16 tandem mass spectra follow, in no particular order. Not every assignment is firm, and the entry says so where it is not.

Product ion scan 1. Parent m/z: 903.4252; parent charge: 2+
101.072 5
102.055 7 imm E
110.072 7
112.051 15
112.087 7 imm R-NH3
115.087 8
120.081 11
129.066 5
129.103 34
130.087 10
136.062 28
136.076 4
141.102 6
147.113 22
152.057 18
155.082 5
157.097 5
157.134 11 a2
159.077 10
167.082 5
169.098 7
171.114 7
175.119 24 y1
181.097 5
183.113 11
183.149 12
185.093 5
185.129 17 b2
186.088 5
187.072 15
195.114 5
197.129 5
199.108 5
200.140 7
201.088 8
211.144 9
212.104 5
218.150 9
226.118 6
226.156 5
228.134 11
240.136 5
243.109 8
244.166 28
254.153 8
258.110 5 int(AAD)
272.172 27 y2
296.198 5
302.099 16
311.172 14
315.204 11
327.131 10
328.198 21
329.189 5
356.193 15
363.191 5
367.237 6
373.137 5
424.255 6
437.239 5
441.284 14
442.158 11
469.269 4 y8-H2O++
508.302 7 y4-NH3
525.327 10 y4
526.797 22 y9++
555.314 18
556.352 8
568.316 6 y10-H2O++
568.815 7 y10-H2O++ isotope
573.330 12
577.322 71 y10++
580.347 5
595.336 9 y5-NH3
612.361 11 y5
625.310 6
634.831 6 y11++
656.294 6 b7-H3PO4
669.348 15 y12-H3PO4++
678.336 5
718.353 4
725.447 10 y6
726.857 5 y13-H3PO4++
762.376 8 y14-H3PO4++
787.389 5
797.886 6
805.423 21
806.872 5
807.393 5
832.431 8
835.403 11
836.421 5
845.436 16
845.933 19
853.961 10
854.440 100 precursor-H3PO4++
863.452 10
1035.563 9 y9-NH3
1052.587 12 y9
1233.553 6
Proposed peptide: LAADS(ph)DTPTELSPRPR
P(correct): 80%
Lower-ranked matches: LAADSDT(ph)PTELSPRPR (confidence 20%)
Localization is not certain.

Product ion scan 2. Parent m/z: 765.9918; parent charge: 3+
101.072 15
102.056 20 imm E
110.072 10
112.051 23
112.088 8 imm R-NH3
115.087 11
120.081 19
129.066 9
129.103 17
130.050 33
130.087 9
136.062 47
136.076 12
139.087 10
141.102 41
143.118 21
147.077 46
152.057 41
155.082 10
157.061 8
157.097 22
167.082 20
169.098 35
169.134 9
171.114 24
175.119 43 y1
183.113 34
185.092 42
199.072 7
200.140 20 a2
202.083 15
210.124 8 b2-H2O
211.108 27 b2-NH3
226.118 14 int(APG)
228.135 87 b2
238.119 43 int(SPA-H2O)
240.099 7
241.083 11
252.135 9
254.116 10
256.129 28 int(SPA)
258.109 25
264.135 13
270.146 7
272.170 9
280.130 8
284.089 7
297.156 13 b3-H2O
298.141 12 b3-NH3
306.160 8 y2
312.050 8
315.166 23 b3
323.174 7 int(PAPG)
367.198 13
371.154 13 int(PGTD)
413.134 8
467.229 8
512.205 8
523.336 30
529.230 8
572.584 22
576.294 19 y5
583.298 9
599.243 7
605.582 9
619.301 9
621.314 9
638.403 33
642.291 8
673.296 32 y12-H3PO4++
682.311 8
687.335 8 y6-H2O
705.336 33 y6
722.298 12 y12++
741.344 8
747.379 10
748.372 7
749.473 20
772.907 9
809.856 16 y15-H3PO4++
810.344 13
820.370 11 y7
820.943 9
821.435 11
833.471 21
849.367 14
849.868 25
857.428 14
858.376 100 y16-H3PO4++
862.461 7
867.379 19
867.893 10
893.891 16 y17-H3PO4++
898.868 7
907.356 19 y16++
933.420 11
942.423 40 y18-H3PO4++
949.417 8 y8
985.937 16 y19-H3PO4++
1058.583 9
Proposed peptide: LNSPAPGTDGRNS(ph)EDEGVNMR
P(correct): 90%
Lower-ranked matches: LNSPAPGT(ph)DGRNSEDEGVNMR (confidence 5%)
Localization is not certain.
Modifications: phosphorylation on S13; Mass error: -2.2 ppm; Explained intensity: 39%

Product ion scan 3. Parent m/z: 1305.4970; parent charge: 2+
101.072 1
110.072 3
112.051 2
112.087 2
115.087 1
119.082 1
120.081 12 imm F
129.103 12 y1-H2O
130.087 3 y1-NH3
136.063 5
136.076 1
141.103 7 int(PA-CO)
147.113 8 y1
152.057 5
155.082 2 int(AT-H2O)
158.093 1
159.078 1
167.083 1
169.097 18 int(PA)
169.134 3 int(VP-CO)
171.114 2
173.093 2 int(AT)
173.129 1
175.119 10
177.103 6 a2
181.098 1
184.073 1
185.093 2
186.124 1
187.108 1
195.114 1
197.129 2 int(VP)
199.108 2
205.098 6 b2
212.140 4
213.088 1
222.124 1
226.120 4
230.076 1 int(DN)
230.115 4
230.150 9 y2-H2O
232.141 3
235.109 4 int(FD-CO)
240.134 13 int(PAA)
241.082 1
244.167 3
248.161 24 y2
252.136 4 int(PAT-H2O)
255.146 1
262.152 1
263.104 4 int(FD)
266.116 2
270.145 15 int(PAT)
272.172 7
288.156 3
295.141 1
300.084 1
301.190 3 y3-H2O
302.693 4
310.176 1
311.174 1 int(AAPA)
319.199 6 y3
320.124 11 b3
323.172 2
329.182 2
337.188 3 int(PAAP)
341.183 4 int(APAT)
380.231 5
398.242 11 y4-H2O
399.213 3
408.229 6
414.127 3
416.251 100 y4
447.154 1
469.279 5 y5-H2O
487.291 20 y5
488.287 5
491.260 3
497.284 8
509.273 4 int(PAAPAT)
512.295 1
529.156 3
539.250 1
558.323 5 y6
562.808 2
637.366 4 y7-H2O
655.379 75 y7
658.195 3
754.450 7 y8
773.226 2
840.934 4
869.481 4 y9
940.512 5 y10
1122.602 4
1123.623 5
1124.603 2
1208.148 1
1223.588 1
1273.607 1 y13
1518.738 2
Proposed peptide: GFDFDS(ph)DNDEDDSMADVPAAPATK
P(correct): 55%
Lower-ranked matches: GFDFDSDNDEDDS(ph)MADVPAAPATK (confidence 40%)
Localization is not certain.

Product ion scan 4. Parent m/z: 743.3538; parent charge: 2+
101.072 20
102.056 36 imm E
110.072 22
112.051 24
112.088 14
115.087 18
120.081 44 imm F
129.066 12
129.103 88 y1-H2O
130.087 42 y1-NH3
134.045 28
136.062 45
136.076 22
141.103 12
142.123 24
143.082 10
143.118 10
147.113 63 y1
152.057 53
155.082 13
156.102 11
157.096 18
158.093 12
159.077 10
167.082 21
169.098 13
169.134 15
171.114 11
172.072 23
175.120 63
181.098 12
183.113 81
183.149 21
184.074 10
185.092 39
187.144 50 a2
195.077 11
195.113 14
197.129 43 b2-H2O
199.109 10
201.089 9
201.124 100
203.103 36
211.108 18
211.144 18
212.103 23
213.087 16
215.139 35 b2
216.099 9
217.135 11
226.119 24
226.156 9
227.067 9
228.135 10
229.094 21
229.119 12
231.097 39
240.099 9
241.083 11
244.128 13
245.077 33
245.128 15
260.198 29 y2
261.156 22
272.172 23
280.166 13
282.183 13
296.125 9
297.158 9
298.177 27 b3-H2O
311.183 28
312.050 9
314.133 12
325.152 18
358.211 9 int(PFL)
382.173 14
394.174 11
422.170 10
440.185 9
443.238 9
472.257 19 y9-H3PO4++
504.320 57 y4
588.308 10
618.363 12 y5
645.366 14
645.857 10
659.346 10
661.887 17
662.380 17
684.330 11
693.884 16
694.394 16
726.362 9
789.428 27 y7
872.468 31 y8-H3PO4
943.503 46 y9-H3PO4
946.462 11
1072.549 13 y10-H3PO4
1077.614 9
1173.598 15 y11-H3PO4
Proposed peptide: ITTEAT(ph)GNNPFLK
P(correct): 99%
Modifications: phosphorylation on T6; Mass error: +1.2 ppm; Explained intensity: 31%

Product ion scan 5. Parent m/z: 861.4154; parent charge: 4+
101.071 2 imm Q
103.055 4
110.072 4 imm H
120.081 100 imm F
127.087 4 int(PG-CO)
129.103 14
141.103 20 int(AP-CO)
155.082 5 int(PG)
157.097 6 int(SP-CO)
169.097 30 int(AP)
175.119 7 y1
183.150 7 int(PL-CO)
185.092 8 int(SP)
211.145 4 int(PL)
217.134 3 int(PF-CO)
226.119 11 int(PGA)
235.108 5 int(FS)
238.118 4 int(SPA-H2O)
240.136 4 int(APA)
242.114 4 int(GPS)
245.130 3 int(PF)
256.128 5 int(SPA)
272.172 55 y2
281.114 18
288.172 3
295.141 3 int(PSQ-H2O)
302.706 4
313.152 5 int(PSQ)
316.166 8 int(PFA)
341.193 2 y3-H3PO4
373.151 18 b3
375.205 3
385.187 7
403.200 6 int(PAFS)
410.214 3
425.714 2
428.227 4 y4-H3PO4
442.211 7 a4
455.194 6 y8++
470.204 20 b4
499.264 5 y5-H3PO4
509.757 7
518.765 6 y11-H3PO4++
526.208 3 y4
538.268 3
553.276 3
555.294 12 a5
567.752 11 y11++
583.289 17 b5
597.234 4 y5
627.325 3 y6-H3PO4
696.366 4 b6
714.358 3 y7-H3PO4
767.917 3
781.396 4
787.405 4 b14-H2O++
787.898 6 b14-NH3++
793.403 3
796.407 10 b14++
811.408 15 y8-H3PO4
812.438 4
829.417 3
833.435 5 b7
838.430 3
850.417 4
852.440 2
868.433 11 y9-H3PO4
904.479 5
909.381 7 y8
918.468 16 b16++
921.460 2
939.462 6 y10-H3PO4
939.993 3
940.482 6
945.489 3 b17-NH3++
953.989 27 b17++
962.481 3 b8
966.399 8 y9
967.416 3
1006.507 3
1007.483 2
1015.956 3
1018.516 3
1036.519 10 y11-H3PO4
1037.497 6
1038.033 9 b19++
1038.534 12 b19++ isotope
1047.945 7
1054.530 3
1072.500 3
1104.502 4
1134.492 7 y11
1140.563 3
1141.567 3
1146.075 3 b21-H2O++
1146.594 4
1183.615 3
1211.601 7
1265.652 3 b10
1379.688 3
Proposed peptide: (pyro)-QFNPLIHEFRPGATPFAPAFSPAGPSQASS(ph)PR
P(correct): 95%
Modifications: cyclisation to pyroglutamate on the N-terminus and phosphorylation on S30; Mass error: +0.8 ppm; Explained intensity: 78%

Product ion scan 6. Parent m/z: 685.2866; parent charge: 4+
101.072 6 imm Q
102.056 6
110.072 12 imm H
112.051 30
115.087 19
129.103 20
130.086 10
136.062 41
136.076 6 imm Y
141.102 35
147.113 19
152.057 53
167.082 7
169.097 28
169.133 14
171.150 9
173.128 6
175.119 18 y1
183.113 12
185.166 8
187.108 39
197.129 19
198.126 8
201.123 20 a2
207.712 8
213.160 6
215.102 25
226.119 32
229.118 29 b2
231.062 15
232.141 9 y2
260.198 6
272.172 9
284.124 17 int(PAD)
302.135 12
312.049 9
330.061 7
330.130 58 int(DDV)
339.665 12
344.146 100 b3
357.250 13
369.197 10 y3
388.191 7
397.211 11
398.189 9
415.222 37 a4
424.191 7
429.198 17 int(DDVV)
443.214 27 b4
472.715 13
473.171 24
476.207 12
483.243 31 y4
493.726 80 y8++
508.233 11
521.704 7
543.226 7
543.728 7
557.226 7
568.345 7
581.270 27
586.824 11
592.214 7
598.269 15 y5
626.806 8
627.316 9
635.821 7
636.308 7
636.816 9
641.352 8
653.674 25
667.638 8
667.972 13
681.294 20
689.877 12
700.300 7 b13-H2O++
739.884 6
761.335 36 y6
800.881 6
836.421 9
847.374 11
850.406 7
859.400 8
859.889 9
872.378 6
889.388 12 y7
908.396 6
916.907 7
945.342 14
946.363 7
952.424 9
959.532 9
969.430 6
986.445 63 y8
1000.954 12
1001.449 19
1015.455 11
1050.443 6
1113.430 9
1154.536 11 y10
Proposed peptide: IDDVVPADGDRS(ph)PS(ph)PAPQYDNHGR
P(correct): 99%
Modifications: phosphorylation on S12 and phosphorylation on S14; Mass error: +0.1 ppm; Explained intensity: 38%

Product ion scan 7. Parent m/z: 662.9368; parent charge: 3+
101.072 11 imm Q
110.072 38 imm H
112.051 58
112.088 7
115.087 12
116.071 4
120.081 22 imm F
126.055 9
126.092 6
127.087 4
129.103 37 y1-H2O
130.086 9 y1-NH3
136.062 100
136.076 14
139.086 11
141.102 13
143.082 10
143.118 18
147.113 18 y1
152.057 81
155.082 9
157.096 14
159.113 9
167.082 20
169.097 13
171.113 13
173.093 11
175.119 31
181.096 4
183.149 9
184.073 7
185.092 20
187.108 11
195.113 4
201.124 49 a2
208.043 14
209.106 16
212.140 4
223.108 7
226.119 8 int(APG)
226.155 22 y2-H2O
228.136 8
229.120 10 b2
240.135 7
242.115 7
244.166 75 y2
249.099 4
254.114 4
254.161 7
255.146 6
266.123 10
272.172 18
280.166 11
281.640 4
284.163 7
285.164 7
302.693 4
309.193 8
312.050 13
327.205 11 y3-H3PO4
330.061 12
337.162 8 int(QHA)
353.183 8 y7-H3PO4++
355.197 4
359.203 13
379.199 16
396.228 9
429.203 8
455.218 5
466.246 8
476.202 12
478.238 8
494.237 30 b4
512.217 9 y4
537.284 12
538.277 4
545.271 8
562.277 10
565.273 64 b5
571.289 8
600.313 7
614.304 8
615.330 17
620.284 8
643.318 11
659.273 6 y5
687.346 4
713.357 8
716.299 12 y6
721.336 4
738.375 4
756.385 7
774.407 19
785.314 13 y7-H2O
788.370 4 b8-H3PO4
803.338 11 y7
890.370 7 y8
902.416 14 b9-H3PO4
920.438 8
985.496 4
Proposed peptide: DIQHAPGS(ph)NPSSGFST(ph)PK
P(correct): 65%
Lower-ranked matches: DIQHAPGSNPS(ph)SGFST(ph)PK (confidence 15%); DIQHAPGS(ph)NPSSGFS(ph)TPK (confidence 10%)
Localization is not certain.

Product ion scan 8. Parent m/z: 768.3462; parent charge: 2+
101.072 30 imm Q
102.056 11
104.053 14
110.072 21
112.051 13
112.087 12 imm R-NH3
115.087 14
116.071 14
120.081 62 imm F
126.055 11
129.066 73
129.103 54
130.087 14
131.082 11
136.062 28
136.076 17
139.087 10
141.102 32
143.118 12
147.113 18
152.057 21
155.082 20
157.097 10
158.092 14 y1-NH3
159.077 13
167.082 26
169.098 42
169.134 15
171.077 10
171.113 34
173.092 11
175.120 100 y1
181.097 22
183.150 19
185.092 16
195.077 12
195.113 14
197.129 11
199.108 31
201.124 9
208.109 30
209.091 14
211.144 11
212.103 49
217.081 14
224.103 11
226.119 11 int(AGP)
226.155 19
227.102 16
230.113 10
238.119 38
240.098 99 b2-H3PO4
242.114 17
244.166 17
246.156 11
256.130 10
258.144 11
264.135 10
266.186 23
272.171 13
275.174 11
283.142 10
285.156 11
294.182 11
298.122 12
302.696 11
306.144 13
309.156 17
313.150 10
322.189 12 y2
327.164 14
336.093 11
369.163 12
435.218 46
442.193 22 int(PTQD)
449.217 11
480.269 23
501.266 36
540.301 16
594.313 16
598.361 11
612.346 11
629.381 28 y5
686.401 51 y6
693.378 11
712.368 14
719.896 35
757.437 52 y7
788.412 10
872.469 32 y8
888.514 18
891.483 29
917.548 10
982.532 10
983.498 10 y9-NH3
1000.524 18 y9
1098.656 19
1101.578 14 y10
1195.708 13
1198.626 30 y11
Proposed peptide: (ac)-S(ph)QPTQDAGPPLFR
P(correct): 99%
Modifications: acetylation on the N-terminus and phosphorylation on S1; Mass error: -2.5 ppm; Explained intensity: 28%

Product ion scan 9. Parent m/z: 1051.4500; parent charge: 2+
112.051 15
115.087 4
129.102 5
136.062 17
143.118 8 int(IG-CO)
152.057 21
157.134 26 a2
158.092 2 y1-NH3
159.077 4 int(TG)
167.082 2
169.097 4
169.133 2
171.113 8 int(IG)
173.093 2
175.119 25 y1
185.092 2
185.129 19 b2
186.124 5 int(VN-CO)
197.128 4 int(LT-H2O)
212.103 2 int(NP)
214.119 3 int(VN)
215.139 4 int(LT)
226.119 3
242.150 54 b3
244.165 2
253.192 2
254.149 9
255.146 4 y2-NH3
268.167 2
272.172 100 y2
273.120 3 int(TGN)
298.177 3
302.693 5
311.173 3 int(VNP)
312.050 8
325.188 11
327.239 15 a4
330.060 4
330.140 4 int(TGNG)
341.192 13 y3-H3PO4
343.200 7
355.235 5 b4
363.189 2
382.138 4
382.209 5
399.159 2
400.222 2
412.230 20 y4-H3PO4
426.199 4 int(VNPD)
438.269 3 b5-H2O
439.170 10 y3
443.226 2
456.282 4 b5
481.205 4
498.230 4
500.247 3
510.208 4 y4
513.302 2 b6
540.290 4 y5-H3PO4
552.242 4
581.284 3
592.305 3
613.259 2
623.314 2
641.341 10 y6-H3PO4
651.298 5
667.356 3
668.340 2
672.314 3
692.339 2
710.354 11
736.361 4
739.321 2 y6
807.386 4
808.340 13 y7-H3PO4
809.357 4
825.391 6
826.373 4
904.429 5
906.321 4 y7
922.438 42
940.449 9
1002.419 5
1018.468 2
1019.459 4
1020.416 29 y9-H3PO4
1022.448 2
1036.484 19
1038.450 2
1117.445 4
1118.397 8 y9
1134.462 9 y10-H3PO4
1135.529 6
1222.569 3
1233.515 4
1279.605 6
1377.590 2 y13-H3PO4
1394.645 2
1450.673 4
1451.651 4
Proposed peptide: AIGLTGNGSVNPDS(ph)TQAS(ph)PR
P(correct): 98%
Modifications: phosphorylation on S14 and phosphorylation on S18; Mass error: -1.1 ppm; Explained intensity: 57%

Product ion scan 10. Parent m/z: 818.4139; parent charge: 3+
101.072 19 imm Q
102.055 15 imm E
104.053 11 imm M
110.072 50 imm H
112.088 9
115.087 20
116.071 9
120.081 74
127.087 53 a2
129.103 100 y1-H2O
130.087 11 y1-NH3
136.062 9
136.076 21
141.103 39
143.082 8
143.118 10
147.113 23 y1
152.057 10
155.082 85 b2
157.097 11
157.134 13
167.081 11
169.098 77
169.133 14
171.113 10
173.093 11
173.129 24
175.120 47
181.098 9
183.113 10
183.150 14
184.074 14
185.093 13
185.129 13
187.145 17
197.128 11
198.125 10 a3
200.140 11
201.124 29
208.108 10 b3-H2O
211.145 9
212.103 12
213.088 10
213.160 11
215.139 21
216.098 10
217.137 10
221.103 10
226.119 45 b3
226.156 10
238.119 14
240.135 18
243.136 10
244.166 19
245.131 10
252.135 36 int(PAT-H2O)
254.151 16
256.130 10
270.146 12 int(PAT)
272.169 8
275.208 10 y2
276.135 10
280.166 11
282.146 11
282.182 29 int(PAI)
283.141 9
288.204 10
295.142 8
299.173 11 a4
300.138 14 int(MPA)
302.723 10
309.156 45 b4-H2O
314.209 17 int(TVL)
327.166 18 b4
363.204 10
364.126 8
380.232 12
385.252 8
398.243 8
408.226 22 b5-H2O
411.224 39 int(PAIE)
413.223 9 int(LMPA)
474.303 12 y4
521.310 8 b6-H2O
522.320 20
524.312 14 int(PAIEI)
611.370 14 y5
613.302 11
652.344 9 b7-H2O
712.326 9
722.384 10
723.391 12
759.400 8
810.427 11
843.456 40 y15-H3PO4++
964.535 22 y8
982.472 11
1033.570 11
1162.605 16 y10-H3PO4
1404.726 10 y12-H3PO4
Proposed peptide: GPATVLMPAIEIES(ph)PQQHAQKK
P(correct): 99%
Modifications: phosphorylation on S14; Mass error: +0.5 ppm; Explained intensity: 46%

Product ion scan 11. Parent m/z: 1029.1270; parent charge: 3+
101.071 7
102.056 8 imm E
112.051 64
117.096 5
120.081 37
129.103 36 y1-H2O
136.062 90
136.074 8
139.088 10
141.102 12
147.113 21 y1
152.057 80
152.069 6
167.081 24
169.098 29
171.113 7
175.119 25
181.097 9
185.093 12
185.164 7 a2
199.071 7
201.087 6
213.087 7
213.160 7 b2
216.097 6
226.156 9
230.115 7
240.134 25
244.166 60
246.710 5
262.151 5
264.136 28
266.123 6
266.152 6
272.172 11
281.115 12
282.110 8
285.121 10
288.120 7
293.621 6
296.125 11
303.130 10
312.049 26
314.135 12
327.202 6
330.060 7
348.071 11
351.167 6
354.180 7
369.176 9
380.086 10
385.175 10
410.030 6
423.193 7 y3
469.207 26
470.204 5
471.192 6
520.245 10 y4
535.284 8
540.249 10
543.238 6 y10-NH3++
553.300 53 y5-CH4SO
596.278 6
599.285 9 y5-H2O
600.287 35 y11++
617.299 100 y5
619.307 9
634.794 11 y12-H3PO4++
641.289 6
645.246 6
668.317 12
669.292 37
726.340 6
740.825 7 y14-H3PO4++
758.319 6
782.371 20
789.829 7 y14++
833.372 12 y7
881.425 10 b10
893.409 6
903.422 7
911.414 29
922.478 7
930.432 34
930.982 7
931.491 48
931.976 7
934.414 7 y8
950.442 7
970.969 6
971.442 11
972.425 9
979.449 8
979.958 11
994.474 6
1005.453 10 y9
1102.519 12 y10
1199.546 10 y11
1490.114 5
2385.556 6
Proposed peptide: VIPAAGGDAEIEPSEAPDS(ph)PPATSEPPM(ox)EK
P(correct): 90%
Modifications: phosphorylation on S19 and oxidation on M28; Mass error: +2.2 ppm; Explained intensity: 25%

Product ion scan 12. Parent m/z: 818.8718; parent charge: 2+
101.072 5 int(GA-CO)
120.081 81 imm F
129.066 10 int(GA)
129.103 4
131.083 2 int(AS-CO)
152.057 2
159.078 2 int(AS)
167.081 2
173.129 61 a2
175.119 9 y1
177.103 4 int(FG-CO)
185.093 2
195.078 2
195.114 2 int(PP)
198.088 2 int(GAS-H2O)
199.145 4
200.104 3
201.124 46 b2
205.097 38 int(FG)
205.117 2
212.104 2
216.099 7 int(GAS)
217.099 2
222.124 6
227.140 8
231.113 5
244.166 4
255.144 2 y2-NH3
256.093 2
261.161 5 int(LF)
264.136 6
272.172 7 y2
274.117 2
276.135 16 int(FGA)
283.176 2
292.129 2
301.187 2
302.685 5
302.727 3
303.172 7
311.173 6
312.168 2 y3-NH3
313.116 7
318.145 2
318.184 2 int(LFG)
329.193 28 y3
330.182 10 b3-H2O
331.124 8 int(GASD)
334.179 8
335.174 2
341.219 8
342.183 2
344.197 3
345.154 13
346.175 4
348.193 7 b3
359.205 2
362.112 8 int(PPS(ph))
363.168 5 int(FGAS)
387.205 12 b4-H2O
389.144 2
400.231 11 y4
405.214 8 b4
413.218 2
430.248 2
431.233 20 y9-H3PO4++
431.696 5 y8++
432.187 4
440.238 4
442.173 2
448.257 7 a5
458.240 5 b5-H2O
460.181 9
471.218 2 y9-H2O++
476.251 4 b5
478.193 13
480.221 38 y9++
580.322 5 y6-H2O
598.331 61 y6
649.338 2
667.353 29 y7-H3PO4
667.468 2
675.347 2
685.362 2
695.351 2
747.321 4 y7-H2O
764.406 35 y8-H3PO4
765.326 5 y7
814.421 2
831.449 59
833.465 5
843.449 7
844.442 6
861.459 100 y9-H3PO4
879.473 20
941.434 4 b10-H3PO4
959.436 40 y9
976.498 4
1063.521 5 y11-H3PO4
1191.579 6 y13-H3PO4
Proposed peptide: SLFGASDPPS(ph)PTAGPR
P(correct): 99%
Modifications: phosphorylation on S10; Mass error: -0.2 ppm; Explained intensity: 73%

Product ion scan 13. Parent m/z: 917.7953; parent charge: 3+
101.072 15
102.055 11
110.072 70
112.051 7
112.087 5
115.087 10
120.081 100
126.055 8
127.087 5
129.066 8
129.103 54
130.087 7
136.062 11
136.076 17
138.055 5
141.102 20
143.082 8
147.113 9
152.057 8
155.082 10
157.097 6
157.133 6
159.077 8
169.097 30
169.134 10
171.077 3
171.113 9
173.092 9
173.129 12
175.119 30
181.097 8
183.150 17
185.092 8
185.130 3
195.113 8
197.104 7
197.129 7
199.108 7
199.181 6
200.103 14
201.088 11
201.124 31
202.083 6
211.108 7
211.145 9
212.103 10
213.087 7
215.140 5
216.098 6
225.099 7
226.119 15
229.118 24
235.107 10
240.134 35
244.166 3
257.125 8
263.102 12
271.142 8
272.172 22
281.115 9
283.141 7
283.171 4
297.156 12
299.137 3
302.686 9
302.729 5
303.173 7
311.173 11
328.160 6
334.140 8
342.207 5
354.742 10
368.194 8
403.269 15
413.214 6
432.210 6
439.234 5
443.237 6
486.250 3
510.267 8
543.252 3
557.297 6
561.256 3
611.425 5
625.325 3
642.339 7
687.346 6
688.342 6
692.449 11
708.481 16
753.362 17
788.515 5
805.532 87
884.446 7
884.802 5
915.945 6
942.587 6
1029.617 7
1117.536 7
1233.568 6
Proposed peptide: unknown

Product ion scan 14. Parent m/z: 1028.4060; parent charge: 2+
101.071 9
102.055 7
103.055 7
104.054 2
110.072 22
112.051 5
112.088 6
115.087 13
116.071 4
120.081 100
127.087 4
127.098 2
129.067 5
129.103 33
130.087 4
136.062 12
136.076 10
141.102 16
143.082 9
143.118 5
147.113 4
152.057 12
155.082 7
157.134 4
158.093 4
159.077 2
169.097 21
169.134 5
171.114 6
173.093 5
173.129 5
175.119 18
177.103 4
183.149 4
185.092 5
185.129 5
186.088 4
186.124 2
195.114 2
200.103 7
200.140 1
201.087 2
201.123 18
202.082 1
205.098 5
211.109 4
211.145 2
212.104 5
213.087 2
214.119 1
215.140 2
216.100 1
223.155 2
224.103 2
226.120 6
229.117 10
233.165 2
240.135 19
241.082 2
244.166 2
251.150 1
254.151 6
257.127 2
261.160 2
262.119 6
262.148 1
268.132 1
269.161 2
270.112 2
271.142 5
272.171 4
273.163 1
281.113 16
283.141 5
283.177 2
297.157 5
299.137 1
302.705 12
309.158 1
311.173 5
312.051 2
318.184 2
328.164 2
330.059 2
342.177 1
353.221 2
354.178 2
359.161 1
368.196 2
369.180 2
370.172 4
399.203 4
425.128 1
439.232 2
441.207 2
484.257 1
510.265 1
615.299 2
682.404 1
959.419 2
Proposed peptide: none found

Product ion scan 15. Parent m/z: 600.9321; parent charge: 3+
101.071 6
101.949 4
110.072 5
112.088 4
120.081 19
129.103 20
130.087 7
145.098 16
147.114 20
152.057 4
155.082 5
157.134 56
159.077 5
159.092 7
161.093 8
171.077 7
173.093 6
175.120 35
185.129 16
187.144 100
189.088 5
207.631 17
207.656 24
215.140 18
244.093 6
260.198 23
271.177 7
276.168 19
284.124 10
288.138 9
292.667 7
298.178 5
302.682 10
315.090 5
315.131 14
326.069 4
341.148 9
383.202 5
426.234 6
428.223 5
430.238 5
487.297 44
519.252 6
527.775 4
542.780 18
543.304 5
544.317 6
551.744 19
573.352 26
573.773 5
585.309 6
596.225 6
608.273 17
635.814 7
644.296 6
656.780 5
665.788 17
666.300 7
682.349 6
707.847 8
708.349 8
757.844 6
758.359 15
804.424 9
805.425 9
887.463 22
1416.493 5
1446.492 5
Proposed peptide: no confident match

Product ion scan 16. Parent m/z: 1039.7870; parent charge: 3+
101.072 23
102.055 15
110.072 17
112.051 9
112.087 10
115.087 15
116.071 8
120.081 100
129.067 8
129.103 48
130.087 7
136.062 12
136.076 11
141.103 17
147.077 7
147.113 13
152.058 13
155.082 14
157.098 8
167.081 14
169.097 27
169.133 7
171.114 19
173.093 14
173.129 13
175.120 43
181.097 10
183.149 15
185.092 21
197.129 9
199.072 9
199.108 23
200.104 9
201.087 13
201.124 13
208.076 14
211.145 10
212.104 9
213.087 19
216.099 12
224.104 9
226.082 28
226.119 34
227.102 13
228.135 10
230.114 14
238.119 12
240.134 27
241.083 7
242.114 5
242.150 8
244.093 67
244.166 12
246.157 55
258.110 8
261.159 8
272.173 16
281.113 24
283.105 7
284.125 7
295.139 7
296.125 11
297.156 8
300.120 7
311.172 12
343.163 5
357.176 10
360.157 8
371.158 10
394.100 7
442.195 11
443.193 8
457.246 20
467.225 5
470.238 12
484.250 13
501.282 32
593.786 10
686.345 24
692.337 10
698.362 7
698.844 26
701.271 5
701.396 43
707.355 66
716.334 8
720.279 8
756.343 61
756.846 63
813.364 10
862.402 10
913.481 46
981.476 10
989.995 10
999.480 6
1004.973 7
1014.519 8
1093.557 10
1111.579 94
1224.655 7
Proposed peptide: no reliable match

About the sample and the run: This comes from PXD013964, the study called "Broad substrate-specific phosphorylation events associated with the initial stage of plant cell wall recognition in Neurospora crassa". Sample source (organism): Neurospora crassa. The peptides result from digestion with trypsin. The measurements were made on Q Exactive.